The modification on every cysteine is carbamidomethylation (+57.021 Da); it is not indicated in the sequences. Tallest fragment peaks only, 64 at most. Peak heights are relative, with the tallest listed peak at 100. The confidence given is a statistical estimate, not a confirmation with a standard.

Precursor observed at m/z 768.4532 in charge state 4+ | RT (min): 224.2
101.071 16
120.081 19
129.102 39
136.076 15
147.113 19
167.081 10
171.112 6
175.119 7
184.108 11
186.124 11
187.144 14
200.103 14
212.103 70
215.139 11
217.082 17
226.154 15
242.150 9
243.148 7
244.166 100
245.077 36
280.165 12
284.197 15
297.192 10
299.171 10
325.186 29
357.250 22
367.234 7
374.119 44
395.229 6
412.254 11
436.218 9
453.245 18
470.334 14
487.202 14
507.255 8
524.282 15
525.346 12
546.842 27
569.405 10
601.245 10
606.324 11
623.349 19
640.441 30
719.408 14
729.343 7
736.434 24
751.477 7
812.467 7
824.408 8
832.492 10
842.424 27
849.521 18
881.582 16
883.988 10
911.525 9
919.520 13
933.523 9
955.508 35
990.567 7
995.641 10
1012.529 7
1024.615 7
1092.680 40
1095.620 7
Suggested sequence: DEELNKLLGKVTIAQGGVLPNIQAVLLPK, near certain, 99%
Mods: none
Chemical formula: C139H240N36O41
Calculated monoisotopic mass: 3069.7802 Da
Matched intensity: 78%
Ion assignments:
Q immonium	101.071
y(1)-18	129.102
y(1)	147.113
LG internal	171.112
PN-28 internal	184.108
GK internal	186.124
TI-28 internal	187.144
AQ internal	200.103
PN internal	212.103
TI internal	215.139
a(2)	217.082
y(2)-18	226.154
IQ internal	242.150
NK internal	243.148
y(2)	244.166
b(2)	245.077
LLG internal	284.197
QAV internal	299.171
LPN internal	325.186
y(3)	357.250
GVLP internal	367.234
b(3)	374.119
IQAV internal	412.254
PNIQ internal	453.245
y(4)	470.334
b(4)	487.202
PNIQA internal	524.282
y(10)(2+)	546.842
y(5)	569.405
b(5)	601.245
PNIQAV internal	623.349
y(6)	640.441
b(6)	729.343
y(7)-17	751.477
b(7)-18	824.408
b(7)	842.424
y(8)	881.582
b(17)(2+)	883.988
b(18)(2+)	933.523
b(8)	955.508
b(9)	1012.529
y(10)	1092.680
b(21)(2+)	1095.620

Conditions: Species: Homo sapiens. The sample: material: peripheral blood mononuclear cells; treatment: inflammatory stimulation plus dexamethasone; extract: nuclear proteins; method: Q Exactive LC-MS/MS. Fragmentation: HCD.